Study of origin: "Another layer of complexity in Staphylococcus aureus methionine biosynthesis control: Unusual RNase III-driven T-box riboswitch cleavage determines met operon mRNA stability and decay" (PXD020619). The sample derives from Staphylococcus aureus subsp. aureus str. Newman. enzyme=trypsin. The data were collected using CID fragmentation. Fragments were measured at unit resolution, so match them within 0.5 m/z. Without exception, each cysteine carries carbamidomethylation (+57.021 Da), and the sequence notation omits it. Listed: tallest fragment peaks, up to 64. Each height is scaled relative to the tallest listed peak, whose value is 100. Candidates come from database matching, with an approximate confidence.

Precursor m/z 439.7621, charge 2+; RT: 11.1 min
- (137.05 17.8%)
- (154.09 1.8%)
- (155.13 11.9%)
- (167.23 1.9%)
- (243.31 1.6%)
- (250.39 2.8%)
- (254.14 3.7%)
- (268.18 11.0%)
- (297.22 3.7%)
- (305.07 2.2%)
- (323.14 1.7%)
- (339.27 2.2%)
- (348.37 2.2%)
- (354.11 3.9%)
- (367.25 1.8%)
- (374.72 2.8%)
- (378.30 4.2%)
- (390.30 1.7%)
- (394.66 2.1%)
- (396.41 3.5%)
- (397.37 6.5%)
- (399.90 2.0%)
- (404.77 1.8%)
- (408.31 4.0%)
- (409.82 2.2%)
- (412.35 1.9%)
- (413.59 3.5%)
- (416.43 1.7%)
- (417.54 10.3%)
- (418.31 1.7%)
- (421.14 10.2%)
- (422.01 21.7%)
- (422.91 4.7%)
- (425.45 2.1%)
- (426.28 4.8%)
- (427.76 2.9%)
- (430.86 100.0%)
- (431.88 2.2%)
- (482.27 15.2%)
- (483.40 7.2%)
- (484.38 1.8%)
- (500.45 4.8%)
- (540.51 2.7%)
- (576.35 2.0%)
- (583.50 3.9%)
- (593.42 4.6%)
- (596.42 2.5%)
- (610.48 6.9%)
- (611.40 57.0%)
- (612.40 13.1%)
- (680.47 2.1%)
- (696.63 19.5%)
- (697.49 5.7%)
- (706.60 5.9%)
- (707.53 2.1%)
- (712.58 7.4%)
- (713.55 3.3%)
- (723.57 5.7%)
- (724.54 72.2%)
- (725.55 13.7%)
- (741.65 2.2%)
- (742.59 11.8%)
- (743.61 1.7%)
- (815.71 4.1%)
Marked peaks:
155.13: y1 +K(+8)
396.41: y3 +QL
540.51: y5 +SG
611.40: y6 +A
712.58: y7 +T
339.27: b3 +R(+10)TA
426.28: b4 +S
724.54: b7 +GQL
378.30: y3-18
408.31: b4-18
268.18: b2 or y2
430.86: precursor-18^2+
612.40: y6 isotope
713.55: y7 isotope
725.55: b7 isotope
Shortlist:
1. R(+10)TASGQLK(+8) | 99%
Formula: C23[13C]12H65N7[15N]6O12
Monoisotopic mass: 877.5100 Da
Cleavages seen: 6 of 7
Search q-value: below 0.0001
Protein: Large ribosomal subunit protein bL35 (rpmI, A6QHL3)
Location: 16-23
Species: Staphylococcus aureus
Measured neutral mass: 877.510 Da